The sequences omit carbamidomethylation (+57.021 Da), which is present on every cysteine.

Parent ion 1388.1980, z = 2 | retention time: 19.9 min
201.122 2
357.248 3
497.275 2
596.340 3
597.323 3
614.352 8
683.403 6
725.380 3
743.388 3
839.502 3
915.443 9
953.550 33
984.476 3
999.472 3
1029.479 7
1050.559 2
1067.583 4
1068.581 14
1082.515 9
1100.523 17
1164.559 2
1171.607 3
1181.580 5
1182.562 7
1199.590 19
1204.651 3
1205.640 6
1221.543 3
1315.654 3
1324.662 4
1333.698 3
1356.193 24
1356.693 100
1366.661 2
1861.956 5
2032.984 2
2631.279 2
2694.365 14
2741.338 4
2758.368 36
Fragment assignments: y3 +PLK at 357.248; y6 +PTQ at 683.403; y7 +R at 839.502; y8 +N at 953.550; y9 +N at 1067.583; y10 +H at 1204.651; y18 at 2032.984; b2 +SL at 201.122; b6 at 614.352; b7 +E at 743.388; b9 +GD at 915.443; b10 +N at 1029.479; b11 +A at 1100.523; b12 +V at 1199.590; y9-NH3 at 1050.559; b5-H2O at 497.275; b6-H2O at 596.340; b6-NH3 at 597.323; b7-H2O at 725.380; b11-H2O at 1082.515; b12-H2O at 1181.580; b12-NH3 at 1182.562; prec-CH4SO++ at 1356.193
Peptide call: SLLSNVEGDNAVPM(+15.99)QHNNRPTQPLK
Conf.: 0.99
Theoretical neutral mass: 2774.3770 Da
Error: +1.6 ppm
Bond coverage: 13 of 24
Protein's organism: Homo sapiens
Order not fixed by the main ion series: S1-L2, L3-V6, G8-D9, P13-Q15, P20-Q22, P23-K25

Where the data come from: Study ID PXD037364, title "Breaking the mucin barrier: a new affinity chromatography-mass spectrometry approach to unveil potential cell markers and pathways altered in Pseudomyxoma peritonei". The study's record names Homo sapiens and Trypanosoma cruzi cruzi. Proteins were proteolysed with trypsin. Analysis was carried out on TripleTOF 6600.